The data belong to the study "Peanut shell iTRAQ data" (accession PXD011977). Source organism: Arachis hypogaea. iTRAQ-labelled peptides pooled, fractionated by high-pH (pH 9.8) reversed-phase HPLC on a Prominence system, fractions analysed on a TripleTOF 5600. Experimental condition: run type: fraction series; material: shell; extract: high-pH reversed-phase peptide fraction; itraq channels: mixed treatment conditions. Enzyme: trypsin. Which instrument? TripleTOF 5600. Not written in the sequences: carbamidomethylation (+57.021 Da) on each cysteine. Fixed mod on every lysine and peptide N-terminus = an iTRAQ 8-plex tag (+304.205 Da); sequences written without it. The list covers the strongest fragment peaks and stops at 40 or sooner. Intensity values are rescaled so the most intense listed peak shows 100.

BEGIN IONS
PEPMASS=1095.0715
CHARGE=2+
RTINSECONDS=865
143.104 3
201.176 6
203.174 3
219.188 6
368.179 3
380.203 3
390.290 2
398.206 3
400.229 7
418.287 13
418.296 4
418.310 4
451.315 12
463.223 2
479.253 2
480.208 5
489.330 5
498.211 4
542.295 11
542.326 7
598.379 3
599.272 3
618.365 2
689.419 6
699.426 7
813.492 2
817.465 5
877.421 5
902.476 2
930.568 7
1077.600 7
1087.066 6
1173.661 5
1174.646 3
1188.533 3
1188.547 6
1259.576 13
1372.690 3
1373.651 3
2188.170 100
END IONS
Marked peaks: 400.229 y3 +PQR; 542.295 y5 +AA; 1188.533 y12; 1259.576 y13 +A; 418.296 b1 +I; 489.330 b2 +A; 618.365 b3 +E; 689.419 b4 +A; 817.465 b5 +Q; 930.568 b6 +I; 1173.661 b9 +AGD; 877.421 y18-H2O++
Possible peptides:
#1 IAEAQIAGDNASSDAAPQR (confident, 99%)
PTMs: only the fixed ones
Molecular formula: C83[13C]7H149N28[15N]O34
Mass error: +11.8 ppm
Explained intensity: 25%
Backbone bonds with an ion: 10 of 18
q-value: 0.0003
Observed mass: 2188.128 Da
Order taken from the database: G8-D9, N10-D14, P17-R19